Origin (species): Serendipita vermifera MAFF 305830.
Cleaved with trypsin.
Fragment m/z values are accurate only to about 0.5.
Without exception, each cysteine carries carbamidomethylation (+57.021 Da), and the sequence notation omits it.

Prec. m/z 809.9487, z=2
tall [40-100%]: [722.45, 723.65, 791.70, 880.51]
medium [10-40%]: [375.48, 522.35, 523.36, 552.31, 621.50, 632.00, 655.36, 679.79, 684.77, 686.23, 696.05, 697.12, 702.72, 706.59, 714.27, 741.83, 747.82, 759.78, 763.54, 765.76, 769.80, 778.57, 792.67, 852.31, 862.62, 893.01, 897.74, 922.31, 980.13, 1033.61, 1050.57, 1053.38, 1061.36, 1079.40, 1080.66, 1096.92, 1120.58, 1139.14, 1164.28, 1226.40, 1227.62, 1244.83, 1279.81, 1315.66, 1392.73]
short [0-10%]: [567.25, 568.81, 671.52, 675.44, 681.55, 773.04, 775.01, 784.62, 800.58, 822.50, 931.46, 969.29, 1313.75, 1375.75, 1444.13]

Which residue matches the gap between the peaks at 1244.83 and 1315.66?
Taking the difference yields 70.83, in agreement with alanine (A), residue mass 71.04.

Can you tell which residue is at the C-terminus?
It is arginine (R).

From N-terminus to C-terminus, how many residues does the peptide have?
A total of 14 residues.

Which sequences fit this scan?
LIIDNQTVTVFAER, probability 0.99

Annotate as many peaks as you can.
[(375.48, "y3"), (522.35, "y4"), (621.50, "y5"), (722.45, "y6"), (922.31, "y8"), (1050.57, "y9"), (1279.81, "y11"), (1392.73, "y12"), (697.12, "y12^2+"), (897.74, "b8"), (1244.83, "b11"), (1315.66, "b12"), (1033.61, "y9-17"), (1375.75, "y12-17"), (552.31, "b5-17"), (880.51, "b8-17"), (1080.66, "b10-17"), (523.36, "y4 isotope"), (723.65, "y6 isotope")]

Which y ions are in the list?
y3, y4, y5, y6, y8, y9, y11 and y12.

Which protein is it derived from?
Glyceraldehyde-3-phosphate dehydrogenase (M408DRAFT_18364, A0A0C3AAA3), residues 74 to 87.

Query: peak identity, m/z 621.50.
For m/z 621.50, the assignment is y5: the last 5 residues (VFAER), charge 1+.

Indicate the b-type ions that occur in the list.
b8, b11 and b12.